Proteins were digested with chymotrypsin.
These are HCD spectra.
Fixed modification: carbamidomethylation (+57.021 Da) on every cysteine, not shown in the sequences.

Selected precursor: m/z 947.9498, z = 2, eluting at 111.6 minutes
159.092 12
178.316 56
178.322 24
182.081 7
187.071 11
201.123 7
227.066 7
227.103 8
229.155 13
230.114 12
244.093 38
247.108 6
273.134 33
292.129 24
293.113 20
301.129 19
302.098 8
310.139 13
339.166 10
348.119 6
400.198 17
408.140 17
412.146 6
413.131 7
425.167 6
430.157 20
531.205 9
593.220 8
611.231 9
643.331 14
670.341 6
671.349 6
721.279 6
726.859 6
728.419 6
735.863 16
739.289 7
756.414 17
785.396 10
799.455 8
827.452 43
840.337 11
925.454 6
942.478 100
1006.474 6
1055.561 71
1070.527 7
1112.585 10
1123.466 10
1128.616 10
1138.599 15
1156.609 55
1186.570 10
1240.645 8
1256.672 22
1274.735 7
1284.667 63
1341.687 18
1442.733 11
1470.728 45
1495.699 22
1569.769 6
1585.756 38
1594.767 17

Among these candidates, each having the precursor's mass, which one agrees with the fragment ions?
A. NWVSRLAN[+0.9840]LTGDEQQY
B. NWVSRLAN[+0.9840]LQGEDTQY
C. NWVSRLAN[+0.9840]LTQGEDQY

The answer is NWVSRLAN[+0.9840]LTQGEDQY, option C.

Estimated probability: 99%
Fragment ions: [(159.092, "imm(W)"), (182.081, "y1"), (187.071, "int. AN[+0.9840]"), (230.114, "int. TQ"), (244.093, "int. DQ"), (273.134, "a2"), (292.129, "y2-H2O"), (293.113, "y2-NH3"), (301.129, "b2"), (302.098, "int. GED"), (310.139, "y2"), (400.198, "b3"), (408.140, "y3-NH3"), (425.167, "y3"), (430.157, "int. QGED"), (593.220, "y5-H2O"), (611.231, "y5"), (643.331, "b5"), (671.349, "b12++"), (721.279, "y6-H2O"), (726.859, "b13-H2O++"), (728.419, "a6"), (735.863, "b13++"), (739.289, "y6"), (756.414, "b6"), (799.455, "a7"), (827.452, "b7"), (840.337, "y7"), (925.454, "b8-NH3"), (942.478, "b8"), (1055.561, "b9"), (1128.616, "a10"), (1138.599, "b10-H2O"), (1156.609, "b10"), (1256.672, "a11"), (1284.667, "b11"), (1341.687, "b12"), (1442.733, "a13"), (1470.728, "b13"), (1495.699, "y13"), (1585.756, "b14"), (1594.767, "y14")]